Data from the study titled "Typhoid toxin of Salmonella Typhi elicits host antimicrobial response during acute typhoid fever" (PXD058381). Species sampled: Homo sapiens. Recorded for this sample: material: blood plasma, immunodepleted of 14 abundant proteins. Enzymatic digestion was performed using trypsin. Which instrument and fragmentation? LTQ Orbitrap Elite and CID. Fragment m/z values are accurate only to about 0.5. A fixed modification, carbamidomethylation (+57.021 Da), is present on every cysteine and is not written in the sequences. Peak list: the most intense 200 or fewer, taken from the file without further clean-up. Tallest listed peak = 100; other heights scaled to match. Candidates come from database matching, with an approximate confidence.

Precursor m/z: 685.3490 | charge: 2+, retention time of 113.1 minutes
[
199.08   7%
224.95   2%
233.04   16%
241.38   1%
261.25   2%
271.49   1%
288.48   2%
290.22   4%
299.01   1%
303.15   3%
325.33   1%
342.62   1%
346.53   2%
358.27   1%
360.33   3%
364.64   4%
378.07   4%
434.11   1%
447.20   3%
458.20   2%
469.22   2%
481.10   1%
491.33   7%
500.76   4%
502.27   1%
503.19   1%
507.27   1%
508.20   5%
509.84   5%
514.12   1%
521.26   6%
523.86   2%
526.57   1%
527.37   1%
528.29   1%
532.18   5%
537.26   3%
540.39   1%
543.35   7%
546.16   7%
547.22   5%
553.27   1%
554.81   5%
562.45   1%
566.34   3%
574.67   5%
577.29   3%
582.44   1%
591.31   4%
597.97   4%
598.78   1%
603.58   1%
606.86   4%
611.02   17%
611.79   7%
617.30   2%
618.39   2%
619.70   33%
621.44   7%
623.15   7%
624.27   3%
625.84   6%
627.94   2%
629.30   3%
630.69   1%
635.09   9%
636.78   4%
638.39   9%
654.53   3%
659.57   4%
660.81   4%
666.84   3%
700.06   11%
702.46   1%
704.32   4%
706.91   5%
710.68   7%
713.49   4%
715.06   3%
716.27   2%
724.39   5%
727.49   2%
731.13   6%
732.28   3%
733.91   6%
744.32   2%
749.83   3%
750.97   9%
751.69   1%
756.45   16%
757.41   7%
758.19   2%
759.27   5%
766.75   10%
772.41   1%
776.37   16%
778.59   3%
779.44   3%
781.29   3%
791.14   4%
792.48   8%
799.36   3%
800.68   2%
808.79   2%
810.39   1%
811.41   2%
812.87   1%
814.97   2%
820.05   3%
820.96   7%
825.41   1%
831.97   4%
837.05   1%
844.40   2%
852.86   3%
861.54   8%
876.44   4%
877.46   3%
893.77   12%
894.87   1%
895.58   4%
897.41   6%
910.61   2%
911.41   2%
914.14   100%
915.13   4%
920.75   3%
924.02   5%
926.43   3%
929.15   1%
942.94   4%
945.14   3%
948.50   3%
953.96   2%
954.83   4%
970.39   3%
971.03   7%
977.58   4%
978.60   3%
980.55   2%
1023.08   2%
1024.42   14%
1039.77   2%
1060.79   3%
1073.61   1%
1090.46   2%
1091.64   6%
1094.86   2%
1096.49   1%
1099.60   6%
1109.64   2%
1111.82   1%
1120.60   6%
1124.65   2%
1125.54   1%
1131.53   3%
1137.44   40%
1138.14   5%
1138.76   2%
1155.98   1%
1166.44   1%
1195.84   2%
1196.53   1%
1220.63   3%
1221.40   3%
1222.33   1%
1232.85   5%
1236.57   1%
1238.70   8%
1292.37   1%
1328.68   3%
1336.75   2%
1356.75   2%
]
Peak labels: 638.39 is y5 | 861.54 is b7 | 1024.42 is b8 +Y | 1137.44 is b9 +I | 1238.70 is b10 +T | 491.33 is y4-H2O | 844.40 is b7-NH3 | 1120.60 is b9-NH3 | 1220.63 is b10-H2O | 233.04 is y2 or a2
Candidates, best first: {"FIEDNIEYITI": "99%"}
Mods: none
Chemical formula: C64H96N12O21
Error: +1.6 ppm
Share of listed intensity explained: 14%
Backbone bonds with an ion: 5 of 10
Protein: Afamin (AFM, P43652)
Taxon: Homo sapiens
Precursor neutral mass: 1368.683 Da
Cleavage: one end was not made by the enzyme